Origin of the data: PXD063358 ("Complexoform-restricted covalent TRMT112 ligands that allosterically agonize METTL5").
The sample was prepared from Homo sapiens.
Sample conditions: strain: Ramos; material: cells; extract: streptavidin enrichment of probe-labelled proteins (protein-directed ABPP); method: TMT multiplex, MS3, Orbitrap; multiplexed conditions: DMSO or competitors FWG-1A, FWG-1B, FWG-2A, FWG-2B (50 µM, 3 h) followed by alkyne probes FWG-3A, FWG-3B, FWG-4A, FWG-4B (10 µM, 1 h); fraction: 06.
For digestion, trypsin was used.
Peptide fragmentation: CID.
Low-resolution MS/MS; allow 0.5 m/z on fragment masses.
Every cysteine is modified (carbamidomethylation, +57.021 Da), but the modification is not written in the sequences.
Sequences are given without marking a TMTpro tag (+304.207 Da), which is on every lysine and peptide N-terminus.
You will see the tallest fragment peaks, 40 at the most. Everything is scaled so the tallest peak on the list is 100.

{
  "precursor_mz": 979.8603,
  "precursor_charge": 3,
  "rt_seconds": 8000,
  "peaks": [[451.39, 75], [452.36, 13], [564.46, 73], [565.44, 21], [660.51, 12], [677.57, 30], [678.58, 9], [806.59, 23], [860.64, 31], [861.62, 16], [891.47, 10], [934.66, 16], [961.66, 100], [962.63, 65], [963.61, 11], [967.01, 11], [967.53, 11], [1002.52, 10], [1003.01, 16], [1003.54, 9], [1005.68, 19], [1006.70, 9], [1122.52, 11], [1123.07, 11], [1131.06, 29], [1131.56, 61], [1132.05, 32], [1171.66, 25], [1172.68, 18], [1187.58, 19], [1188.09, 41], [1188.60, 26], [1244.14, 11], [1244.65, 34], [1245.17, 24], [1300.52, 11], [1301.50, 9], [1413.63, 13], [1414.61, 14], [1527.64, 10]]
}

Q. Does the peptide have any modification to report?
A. No reportable modification.

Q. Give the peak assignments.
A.
451.39 → y_1
452.36 → y_1 13C
564.46 → y_2
565.44 → y_2 13C
660.51 → b_3
677.57 → y_3
678.58 → y_3 13C
806.59 → y_4
860.64 → b_5
861.62 → b_5 13C
934.66 → y_5
961.66 → b_6
962.63 → b_6 13C
967.01 → b_14^2
1002.52 → b_15^2
1005.68 → y_6
1006.70 → y_6 13C
1171.66 → b_8
1172.68 → b_8 13C
1187.58 → b_18^2
1244.14 → b_19^2

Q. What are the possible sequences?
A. LLESLTPLCEDDNQAQEIIK, probability 0.99

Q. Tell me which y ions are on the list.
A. y1, y2, y3, y4, y5 and y6.

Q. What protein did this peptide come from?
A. Inositol 1,4,5-triphosphate receptor associated 2 (IRAG2, Q12912), residues 256 to 275.

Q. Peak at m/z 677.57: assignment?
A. That's y_3 at m/z 677.57, in other words the last 3 residues (IIK), charge 1+.

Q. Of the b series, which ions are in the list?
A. b3, b5, b6, b8, b14, b15, b18 and b19.